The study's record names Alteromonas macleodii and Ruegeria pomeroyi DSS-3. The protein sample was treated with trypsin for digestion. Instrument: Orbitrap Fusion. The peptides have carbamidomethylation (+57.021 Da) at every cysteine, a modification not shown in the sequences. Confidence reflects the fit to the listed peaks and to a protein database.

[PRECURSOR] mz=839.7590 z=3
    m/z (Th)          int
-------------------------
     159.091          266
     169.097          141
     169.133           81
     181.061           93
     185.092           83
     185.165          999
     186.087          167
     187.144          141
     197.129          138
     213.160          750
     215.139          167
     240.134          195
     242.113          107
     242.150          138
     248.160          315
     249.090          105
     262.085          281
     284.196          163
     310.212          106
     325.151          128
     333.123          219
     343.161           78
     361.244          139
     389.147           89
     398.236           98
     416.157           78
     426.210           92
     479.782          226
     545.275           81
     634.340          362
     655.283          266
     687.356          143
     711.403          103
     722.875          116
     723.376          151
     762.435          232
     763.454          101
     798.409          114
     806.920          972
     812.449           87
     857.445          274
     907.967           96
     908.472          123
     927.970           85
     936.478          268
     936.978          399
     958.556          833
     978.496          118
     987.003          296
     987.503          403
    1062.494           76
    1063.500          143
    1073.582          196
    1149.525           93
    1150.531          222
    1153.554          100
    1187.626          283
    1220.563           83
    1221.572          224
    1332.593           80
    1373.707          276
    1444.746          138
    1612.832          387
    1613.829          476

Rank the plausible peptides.
IVANM(ox)TGTTPAAWNDPVKGSELTK - 99%

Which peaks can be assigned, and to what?
y2 248.160, y3 361.244, y6 634.340, y7 762.435, y9 958.556, y9^2+ 479.782, y10 1073.582, y11 1187.626, y12 1373.707, y12^2+ 687.356, y13 1444.746, y13^2+ 722.875, y15 1612.832, y15^2+ 806.920, y16^2+ 857.445, y17^2+ 907.967, y18^2+ 936.478, y19^2+ 987.003, b2 213.160, b3 284.196, b4 398.236, b5 545.275, y15-NH3^2+ 798.409, y18-NH3^2+ 927.970, y19-NH3^2+ 978.496, a2 185.165, int. PA 169.097, int. PV-CO 169.133, int. AN 186.087, int. LT-CO 187.144, int. PV 197.129, int. LT 215.139, int. PAA 240.134, int. M(ox)T 249.090, int. NM(ox) 262.085, int. ANM(ox) 333.123, int. WND 416.157, int. PAAW 426.210, int. PAAWND 655.283, Imm-W 159.091, y13^2+ 13C 723.376, y17^2+ 13C 908.472, y18^2+ 13C 936.978, y19^2+ 13C 987.503, y15 13C 1613.829

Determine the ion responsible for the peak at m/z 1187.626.
At m/z 1187.626 the ion is y11, which denotes the last 11 residues (NDPVKGSELTK), charge 1+.

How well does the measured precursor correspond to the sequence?
The error is -1.2 ppm, given a calculated m/z of 839.7600.

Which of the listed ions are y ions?
y2, y3, y6, y7, y9, y10, y11, y12, y13, y15, y16, y17, y18 and y19.

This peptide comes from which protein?
Sugar ABC transporter, periplasmic sugar-binding protein (SPO0379, Q5LXG2, Ruegeria pomeroyi), residues 178 to 201.